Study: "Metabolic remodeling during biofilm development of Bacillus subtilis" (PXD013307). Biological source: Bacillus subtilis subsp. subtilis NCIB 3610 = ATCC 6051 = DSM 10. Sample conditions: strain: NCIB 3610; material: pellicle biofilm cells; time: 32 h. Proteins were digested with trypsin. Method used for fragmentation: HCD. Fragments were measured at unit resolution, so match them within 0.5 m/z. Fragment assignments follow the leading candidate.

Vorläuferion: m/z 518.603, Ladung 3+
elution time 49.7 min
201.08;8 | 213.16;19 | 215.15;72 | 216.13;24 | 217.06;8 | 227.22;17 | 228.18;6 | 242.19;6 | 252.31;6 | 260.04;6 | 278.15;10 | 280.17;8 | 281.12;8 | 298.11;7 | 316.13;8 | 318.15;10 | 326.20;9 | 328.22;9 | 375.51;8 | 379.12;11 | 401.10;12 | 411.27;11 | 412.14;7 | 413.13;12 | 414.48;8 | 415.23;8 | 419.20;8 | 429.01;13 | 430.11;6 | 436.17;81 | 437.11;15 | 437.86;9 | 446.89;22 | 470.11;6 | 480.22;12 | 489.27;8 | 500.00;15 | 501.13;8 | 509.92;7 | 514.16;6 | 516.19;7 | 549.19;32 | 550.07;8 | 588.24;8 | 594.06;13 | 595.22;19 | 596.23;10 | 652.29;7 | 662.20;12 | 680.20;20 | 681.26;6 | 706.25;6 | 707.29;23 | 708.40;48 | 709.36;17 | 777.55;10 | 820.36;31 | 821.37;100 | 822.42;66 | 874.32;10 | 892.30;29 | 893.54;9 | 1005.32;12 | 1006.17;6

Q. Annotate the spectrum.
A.
- y3 +FGR, 379.12
- y4 +G, 436.17
- y5 +L, 549.19
- b4, 413.13
- b7 +PGL, 680.20
- b9 +PD, 892.30
- b9^2+, 446.89
- b10 +L, 1005.32
- b12^2+ +LG, 588.24
- y4-NH3, 419.20
- y8^2+ or b9-H2O^2+, 437.86
- y8 or b9-H2O, 874.32
- y4 iso1, 437.11
- y5 iso1, 550.07
- b10 iso1, 1006.17

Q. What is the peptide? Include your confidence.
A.
  M[Oxidation]GAHPGLPDLLGFGR (0.99)

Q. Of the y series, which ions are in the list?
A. y3, y4 and y5.